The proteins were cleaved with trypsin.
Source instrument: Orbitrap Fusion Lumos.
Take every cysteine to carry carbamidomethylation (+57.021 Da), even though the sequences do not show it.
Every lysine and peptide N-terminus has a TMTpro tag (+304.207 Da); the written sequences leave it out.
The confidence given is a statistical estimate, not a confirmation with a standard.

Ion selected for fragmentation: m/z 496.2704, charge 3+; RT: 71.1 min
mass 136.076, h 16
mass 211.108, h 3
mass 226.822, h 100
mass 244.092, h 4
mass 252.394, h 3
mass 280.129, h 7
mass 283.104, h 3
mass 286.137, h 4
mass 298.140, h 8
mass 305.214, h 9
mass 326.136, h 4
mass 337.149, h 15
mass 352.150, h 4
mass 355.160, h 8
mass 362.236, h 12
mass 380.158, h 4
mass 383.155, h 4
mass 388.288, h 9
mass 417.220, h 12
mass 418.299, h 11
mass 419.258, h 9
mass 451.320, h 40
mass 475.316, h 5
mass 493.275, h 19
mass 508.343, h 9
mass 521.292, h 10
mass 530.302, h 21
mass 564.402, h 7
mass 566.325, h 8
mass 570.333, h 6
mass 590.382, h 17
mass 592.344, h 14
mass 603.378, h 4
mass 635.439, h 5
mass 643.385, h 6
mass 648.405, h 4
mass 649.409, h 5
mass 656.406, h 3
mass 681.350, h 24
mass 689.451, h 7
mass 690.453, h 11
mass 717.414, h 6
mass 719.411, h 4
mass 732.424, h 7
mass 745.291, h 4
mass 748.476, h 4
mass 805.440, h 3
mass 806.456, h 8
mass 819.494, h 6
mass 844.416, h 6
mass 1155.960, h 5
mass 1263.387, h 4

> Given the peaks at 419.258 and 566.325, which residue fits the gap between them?
Subtraction gives 147.067, which matches the residue mass of phenylalanine (F) (147.068).

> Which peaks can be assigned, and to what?
y3 +NQR at 417.22; y4 +L at 530.30; y5 +L at 643.39; y6 +Y at 806.46; b1 +N at 419.26; b2 +F at 566.33; b3 +D at 681.35; b4 +Y at 844.42; immonium Y at 136.08; intact tag at 305.21

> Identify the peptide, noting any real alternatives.
NFDYLLNQR [0.99]

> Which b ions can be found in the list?
b1, b2, b3 and b4.

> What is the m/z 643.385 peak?
Peak at m/z 643.385, assigned y5: the last 5 residues (LLNQR), charge 1+.

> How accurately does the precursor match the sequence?
With a calculated m/z of 496.2706, the error comes to -0.5 ppm.

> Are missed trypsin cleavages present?
Missed sites: 0.